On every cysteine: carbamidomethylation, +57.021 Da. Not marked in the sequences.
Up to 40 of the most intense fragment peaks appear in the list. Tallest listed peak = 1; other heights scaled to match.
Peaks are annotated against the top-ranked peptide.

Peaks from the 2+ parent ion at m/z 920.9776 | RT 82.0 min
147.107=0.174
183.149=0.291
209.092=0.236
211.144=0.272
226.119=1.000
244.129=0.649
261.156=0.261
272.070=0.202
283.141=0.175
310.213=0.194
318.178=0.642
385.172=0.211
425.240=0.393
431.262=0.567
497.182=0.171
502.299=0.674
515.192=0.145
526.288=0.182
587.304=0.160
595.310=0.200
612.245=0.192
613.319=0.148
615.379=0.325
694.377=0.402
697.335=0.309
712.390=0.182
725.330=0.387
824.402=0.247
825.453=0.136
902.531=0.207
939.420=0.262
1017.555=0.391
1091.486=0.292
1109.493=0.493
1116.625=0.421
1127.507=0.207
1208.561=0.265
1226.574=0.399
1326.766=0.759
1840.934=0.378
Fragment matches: 261.156 y(2) +NK; 318.178 y(3) +G; 431.262 y(4) +L; 502.299 y(5) +A; 615.379 y(6) +I; 902.531 y(9) +TSV; 1017.555 y(10) +D; 1116.625 y(11) +V; 1326.766 y(13) +PI; 272.070 b(2) +[Gln->pyro-Glu]-QC; 515.192 b(4) +DK; 612.245 b(5) +P; 725.330 b(6) +I; 824.402 b(7) +V; 939.420 b(8) +D; 1127.507 b(10) +TS; 1226.574 b(11) +V; 244.129 y(2)-NH3; 497.182 b(4)-H2O; 1109.493 b(10)-H2O; 1208.561 b(11)-H2O; 697.335 b(13)-NH3²⁺; 183.149 int(PI-CO); 211.144 int(PI); 310.213 int(PIV); 425.240 int(PIVD); 526.288 int(PIVDT); 613.319 int(PIVDTS)
Putative peptide: [Gln->pyro-Glu]-QCDKPIVDTSVIALGNK
Match probability: 99%
Error: +0.3 ppm; Share of listed intensity explained: 73%; Bonds covered: 12 of 16; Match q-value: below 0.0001; Observed mass: 1839.941 Da; Order taken from the database: Q1-C2, D3-K4, T9-S10, N16-K17

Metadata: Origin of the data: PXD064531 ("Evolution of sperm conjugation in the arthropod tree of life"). Sample details: organism: Cuerna striata; material: spermatostyles (pooled from several males); extract: SDS-PAGE gel slice, in-gel tryptic digest; fraction: gel slice 4. The proteins underwent trypsin digestion. Acquisition instrument: Orbitrap Fusion Lumos.